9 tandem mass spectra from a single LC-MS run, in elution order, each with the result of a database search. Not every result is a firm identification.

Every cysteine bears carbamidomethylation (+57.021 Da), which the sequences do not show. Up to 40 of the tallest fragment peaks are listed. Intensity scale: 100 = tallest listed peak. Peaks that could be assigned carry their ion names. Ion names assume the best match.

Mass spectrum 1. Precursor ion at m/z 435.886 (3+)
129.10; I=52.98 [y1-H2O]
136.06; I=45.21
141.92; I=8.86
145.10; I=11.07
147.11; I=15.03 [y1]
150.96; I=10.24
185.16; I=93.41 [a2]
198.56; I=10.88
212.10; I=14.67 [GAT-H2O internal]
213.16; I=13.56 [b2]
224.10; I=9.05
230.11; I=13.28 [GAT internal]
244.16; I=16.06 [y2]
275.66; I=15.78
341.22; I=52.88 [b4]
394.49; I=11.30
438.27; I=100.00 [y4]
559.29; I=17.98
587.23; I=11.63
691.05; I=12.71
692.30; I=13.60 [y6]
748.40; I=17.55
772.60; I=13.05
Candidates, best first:
- LVGATATSS(ph)PPPK (prob. 65%)
- LVGATATS(ph)SPPPK (prob. 30%)
The fragments leave the site open.
Organism: Homo sapiens

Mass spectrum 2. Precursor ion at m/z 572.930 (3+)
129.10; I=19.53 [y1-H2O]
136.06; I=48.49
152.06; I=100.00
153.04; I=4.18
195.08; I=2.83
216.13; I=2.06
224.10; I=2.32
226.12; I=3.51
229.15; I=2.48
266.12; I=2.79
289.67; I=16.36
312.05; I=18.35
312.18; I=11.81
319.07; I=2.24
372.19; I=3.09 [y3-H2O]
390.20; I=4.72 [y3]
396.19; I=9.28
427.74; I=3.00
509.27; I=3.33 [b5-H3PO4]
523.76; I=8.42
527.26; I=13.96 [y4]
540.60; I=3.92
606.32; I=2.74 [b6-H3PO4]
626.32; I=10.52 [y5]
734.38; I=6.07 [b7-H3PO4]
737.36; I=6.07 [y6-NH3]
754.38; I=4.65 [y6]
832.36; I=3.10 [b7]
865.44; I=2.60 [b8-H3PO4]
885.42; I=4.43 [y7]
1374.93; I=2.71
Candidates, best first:
- (pyro)-QSKLS(ph)PQMQVHQDK (prob. 85%)
- (pyro)-QS(ph)KLSPQMQVHQDK (prob. 10%)
The fragments leave the site open.
Modifications: cyclisation to pyroglutamate on the N-terminus and phosphorylation on S5 | Chemical formula: C69H114N21O26PS | Organism: Homo sapiens

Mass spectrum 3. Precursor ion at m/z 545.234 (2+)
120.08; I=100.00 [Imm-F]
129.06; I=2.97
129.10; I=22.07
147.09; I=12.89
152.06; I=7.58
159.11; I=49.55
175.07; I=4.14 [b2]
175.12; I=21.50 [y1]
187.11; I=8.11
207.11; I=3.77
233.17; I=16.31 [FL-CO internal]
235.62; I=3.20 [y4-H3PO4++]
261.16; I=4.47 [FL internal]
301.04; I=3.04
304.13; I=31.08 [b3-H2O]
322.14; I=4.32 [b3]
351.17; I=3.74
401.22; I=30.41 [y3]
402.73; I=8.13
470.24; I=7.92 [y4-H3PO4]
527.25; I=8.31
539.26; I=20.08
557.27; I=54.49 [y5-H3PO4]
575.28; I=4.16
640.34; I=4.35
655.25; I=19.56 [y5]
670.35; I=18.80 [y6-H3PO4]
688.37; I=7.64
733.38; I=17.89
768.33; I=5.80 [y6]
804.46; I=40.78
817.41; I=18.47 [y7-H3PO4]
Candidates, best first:
- SSFLSS(ph)PER (prob. 98%)
Modifications: phosphorylation on S6 | Chemical formula: C43H69N12O19P | Organism: Homo sapiens

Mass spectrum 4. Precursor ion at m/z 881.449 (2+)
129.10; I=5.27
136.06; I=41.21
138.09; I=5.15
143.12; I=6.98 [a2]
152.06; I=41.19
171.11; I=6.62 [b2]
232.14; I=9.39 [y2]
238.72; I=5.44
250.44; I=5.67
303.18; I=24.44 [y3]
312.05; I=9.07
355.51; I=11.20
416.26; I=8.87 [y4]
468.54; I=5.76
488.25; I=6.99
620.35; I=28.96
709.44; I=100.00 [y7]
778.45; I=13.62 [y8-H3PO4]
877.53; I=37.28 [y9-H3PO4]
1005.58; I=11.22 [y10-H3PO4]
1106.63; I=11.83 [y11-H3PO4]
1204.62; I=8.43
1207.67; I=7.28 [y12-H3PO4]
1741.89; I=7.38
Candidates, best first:
- AVTGQTTQVS(ph)PPVIAGR (prob. 99%)
Modifications: phosphorylation on S10 | Chemical formula: C72H125N22O27P | Organism: Homo sapiens

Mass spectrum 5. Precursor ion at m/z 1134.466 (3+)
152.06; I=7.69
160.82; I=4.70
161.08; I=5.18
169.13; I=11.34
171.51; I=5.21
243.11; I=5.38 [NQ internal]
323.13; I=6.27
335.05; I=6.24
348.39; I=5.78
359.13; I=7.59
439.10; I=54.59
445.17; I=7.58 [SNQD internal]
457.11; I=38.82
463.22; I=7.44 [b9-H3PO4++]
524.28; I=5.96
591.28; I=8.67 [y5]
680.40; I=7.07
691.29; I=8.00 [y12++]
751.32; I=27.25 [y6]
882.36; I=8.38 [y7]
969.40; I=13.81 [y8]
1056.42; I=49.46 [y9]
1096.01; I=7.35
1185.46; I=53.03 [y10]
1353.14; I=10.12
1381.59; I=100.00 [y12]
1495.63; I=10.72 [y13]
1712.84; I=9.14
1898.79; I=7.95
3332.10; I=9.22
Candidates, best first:
- VSNQDSKS(ph)PLGFYCDQNPVESSMCQSNSR (prob. 60%)
- VSNQDS(ph)KSPLGFYCDQNPVESSMCQSNSR (prob. 15%)
- VS(ph)NQDSKSPLGFYCDQNPVESSMCQSNSR (prob. 15%)
The fragments leave the site open.
Organism: Homo sapiens

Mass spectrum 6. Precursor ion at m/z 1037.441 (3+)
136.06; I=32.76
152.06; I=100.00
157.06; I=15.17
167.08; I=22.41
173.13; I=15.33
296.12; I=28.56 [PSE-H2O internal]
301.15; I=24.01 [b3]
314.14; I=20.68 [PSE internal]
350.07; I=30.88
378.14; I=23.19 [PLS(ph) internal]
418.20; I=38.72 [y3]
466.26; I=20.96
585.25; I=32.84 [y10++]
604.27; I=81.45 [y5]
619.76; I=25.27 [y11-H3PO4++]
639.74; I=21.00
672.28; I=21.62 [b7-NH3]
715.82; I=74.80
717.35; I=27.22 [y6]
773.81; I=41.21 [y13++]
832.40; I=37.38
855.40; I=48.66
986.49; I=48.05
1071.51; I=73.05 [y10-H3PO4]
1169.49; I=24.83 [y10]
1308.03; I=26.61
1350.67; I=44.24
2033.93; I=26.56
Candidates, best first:
- NSVDTATSSSLSTPSEPLS(ph)PTSS(ph)LGEERN (prob. 50%)
- NSVDTATSSSLSTPSEPLS(ph)PTS(ph)SLGEERN (prob. 25%)
- NSVDTATSSSLSTPSEPLS(ph)PT(ph)SSLGEERN (prob. 15%)
The fragments leave the site open.
Organism: Homo sapiens

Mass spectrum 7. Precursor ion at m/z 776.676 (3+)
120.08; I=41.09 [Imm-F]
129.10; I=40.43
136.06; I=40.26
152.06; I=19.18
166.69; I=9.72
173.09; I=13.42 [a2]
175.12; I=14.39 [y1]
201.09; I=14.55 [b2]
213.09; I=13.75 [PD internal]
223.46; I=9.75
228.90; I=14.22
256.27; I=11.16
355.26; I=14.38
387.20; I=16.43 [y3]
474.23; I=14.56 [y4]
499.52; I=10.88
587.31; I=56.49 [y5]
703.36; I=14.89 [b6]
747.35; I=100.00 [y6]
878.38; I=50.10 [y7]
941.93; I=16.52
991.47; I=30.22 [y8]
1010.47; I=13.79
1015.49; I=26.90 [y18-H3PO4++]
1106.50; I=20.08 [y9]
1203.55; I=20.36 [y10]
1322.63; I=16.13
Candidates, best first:
- EAFAQRPSS(ph)APDLMCLSPDR (prob. 55%)
- EAFAQRPS(ph)SAPDLMCLSPDR (prob. 45%)
The fragments leave the site open.
Organism: Homo sapiens

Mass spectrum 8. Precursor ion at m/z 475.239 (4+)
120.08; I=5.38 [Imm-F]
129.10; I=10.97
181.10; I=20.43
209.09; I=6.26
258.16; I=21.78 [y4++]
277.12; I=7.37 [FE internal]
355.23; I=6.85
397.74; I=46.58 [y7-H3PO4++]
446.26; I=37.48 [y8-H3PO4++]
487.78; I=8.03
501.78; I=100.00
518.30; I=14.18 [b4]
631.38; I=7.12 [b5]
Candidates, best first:
- KFELLPT(ph)PPLS(ph)PSRR (prob. 85%)
Modifications: phosphorylation on T7 and phosphorylation on S11 | Chemical formula: C80H134N22O27P2 | Organism: Homo sapiens

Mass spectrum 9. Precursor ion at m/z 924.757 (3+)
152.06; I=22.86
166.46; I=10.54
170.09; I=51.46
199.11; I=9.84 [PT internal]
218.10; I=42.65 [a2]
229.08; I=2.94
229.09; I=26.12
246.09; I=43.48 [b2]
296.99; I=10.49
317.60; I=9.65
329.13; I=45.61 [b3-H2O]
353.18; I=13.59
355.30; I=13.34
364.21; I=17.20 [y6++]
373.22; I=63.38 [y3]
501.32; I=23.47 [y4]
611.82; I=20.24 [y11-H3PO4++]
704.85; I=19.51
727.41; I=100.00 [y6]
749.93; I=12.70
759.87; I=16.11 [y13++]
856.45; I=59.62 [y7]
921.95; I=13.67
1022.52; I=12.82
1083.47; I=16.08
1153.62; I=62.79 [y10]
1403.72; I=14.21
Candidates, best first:
- NMTVEQLLTGS(ph)PTS(ph)PTVEPEKPTR (prob. 65%)
- NMT(ph)VEQLLTGSPTS(ph)PTVEPEKPTR (prob. 15%)
- NMTVEQLLT(ph)GSPTS(ph)PTVEPEKPTR (prob. 10%)
The fragments leave the site open.
Organism: Homo sapiens

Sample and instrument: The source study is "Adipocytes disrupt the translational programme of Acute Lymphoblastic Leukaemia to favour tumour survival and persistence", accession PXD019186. The origin of the sample is Homo sapiens. The study asks how bone marrow adipocytes change the signalling of acute lymphoblastic leukaemia cells. Nalm-6 cells were co-cultured with 3T3-L1 adipocytes or pre-adipocytes for 24 or 72 h, then profiled by label-free phosphoproteomics. There were two biological replicates per condition, each injected twice. Sample conditions: strain: Nalm-6; material: leukaemia cells isolated from co-culture; health: acute lymphoblastic leukaemia; medium: RPMI 1640 with 10% FBS; extract: phosphopeptides (TiO2 enrichment). Proteins were digested with trypsin. Acquired on Q Exactive.